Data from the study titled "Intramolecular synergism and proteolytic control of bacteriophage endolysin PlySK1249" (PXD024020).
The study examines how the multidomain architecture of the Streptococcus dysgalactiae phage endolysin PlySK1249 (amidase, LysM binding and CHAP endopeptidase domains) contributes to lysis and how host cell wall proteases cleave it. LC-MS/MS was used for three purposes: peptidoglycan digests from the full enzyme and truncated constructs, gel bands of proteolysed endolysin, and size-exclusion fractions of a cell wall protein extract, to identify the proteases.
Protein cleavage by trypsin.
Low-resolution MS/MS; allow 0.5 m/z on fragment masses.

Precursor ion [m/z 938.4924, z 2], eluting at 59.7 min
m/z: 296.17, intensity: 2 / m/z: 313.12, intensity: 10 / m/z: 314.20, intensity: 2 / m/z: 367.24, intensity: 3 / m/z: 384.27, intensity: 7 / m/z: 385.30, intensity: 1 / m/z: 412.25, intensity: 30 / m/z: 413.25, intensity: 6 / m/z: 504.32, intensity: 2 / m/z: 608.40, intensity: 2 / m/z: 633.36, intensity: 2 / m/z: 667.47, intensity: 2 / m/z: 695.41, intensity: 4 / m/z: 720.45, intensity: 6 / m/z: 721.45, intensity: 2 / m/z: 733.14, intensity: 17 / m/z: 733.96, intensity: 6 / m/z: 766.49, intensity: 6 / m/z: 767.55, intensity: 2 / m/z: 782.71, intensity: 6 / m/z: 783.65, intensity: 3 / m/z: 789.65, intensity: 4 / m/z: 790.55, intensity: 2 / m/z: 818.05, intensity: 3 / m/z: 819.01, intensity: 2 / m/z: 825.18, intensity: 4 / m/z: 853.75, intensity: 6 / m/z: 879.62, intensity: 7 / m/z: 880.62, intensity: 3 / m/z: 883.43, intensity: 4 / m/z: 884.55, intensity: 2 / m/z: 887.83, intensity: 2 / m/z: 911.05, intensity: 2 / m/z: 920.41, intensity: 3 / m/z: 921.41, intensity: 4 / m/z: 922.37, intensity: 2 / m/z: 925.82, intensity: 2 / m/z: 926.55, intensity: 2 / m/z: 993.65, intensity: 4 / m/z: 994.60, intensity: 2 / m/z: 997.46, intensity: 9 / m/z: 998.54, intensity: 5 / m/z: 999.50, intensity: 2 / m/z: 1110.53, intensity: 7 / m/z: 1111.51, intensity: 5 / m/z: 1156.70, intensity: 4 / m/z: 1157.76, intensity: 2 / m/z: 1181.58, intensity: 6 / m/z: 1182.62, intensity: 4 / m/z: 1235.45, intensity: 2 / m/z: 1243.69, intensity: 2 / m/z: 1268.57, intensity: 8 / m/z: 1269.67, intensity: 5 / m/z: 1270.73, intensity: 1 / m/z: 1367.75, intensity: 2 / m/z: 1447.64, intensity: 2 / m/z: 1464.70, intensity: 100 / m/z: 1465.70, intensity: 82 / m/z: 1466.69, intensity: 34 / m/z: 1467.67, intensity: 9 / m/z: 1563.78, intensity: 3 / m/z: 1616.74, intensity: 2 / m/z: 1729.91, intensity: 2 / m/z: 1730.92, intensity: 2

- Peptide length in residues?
  18 amino acid residues.

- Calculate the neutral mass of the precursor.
  The calculation (m/z − 1.00728) × 2 returns 1874.970 Da.

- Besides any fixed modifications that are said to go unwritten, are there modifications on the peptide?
  No modifications to list.

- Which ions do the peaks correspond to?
  504.32 y4 | 633.36 y5 +E | 720.45 y6 +S | 883.43 y7 +Y | 997.46 y8 +N | 1110.53 y9 +I | 1181.58 y10 +A | 1268.57 y11 +S | 1464.70 y13 +PV | 733.14 y13^2 | 1563.78 y14 +V | 818.05 y15^2 +A | 313.12 b4 | 412.25 b5 +V | 608.40 b7 +PV | 695.41 b8 +S | 766.49 b9 +A | 879.62 b10 +I | 993.65 b11 +N | 1156.70 b12 +Y | 1243.69 b13 +S | 1729.91 b17 | 1447.64 y13-17 | 384.27 a5 | 667.47 a8 | 413.25 b5 isotope | 721.45 y6 isotope | 767.55 b9 isotope | 880.62 b10 isotope | 884.55 y7 isotope | 994.60 b11 isotope | 998.54 y8 isotope | 1111.51 y9 isotope | 1157.76 b12 isotope | 1182.62 y10 isotope | 1269.67 y11 isotope | 1465.70 y13 isotope | 1730.92 b17 isotope

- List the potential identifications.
  AVAAVPVSAINYSEDELK (confident)